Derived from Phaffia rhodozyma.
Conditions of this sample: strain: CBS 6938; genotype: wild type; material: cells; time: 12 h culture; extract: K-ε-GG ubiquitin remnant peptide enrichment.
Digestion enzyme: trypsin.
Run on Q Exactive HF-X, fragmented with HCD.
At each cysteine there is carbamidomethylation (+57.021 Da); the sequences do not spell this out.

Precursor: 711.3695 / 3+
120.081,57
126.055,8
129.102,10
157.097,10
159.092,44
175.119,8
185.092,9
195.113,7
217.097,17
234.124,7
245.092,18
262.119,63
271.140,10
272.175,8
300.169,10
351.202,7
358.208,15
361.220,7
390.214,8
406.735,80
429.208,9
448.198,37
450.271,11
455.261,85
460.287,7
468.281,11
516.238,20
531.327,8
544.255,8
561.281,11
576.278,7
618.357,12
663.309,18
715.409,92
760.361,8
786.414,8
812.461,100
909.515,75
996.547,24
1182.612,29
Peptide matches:
1. FNWLFK[+114.0429]GESPPPSAVVSR (prob. 0.99)
Modifications: a diglycine remnant of ubiquitin on K6; Formula: C99H146N26O27; Precursor mass error: +0.7 ppm; Explained intensity: 90%; Bonds covered: 13 of 17; Protein's organism: Phaffia rhodozyma; Precursor neutral mass: 2131.087 Da
Peak labels:
175.12: y1
361.22: y3
460.29: y4
531.33: y5
618.36: y6
715.41: y7
358.21: y7^2+
812.46: y8
406.74: y8^2+
909.52: y9
455.26: y9^2+
996.55: y10
1182.61: y12
786.41: y14^2+
262.12: b2
448.20: b3
561.28: b4
245.09: b2-NH3
544.26: b4-NH3
234.12: a2
157.10: SP-CO internal
185.09: SP internal
195.11: PP internal
272.18: WL-CO internal
300.17: WL internal
390.21: FK[+114.0429] internal
429.21: K[+114.0429]GE internal
516.24: K[+114.0429]GES internal
576.28: FK[+114.0429]GE internal
120.08: immonium F
159.09: immonium W